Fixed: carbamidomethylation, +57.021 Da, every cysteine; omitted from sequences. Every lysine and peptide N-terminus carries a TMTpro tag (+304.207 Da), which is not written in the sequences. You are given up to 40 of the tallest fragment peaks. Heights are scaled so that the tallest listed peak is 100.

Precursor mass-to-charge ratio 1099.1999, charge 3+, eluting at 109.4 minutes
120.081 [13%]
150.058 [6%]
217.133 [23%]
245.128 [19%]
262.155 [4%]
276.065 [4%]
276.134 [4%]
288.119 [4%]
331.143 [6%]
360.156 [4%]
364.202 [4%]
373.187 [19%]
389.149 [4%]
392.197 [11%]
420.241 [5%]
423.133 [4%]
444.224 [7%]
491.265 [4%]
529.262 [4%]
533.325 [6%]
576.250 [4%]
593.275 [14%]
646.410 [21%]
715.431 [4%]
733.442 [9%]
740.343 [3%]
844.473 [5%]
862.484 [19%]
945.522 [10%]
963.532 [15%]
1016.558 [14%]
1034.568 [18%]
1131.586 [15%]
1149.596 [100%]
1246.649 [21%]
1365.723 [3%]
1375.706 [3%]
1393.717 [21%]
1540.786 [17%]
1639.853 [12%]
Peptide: DLLSETADPFFVLNSDVICDFPFQAM
How sure: secure
Other candidates: none
Mods: only the fixed ones | Formula: C144[13C]7H224N30[15N]2O46S2 | Theoretical neutral mass: 3294.5789 Da | Mass error: -0.3 ppm | Matched intensity: 97% | From protein: Mannose-1-phosphate guanylyltransferase catalytic subunit beta (Gmppb, A6I329) | Species: Rattus norvegicus
Fragment ions: 1149.60 [b8], 217.13 [PF-CO internal], 1393.72 [b10], 1246.65 [b9], 646.41 [b3], 373.19 [PFQ internal], 862.48 [b5], 245.13 [PF internal], 1034.57 [b7], 1540.79 [b11], 963.53 [b6], 1131.59 [b8-H2O], 1016.56 [b7-H2O], 593.28 [y5], 120.08 [imm F], 1639.85 [b12], 392.20 [PFF internal], 945.52 [b6-H2O], 733.44 [b4], 444.22 [PFQA internal], 533.33 [b2], 150.06 [y1], 331.14 [y3-H2O], 420.24 [b1], 844.47 [b5-H2O], 276.07 [CD internal], 491.27 [PFFV internal], 288.12 [TAD internal], 715.43 [b4-H2O], 389.15 [ICD internal], 276.13 [FQ internal], 423.13 [CDF internal], 576.25 [y5-NH3], 360.16 [DPF internal], 740.34 [y6], 1375.71 [b10-H2O], 1365.72 [a10]

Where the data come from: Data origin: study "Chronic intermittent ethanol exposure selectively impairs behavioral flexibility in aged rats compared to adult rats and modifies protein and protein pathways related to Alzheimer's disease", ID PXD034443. The biological source of the sample is Rattus norvegicus. Recorded for this sample: material: hippocampus; time: aged (70 weeks old at start); tmt mix: ethanol gavage and water gavage rats; fraction: 1. Cleaved with trypsin. MS/MS acquired on Q Exactive HF.